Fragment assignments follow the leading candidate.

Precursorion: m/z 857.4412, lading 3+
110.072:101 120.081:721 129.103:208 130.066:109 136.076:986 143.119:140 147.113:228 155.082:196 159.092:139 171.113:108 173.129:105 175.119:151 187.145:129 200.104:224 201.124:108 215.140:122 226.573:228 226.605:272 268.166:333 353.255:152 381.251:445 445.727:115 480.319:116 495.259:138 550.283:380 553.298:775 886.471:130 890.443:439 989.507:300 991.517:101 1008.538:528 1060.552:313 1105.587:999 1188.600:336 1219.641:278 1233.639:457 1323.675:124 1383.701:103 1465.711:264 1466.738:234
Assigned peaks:
y1: 175.119
y4: 550.283
y8: 1008.538
y9: 1105.587
y9^2: 553.298
y10: 1219.641
b8: 890.443
b8^2: 445.727
b9: 989.507
b9^2: 495.259
b10: 1060.552
b11: 1188.600
b13: 1465.711
y8-17: 991.517
b2-17^2: 120.081
internal-VA-28: 143.119
internal-VA: 171.113
internal-TL-28: 187.145
internal-AQ: 200.104
internal-TL: 215.140
Y immonium: 136.076
Interpretation: VRDGVSFEVAQYNPPFTLPFMR, very likely, 90%
Formula: C119H176N30O32S
Error: +8.9 ppm
Explained intensity: 67%
Cleavages seen: 9 of 21
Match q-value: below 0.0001
Order taken from the database: V1-E8, P15-L18, P19-M21

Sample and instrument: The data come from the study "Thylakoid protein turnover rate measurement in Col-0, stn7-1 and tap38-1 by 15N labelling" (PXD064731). Material from Arabidopsis thaliana was analysed. Protease for the digest: trypsin. Acquired on Orbitrap Exploris 240 with HCD.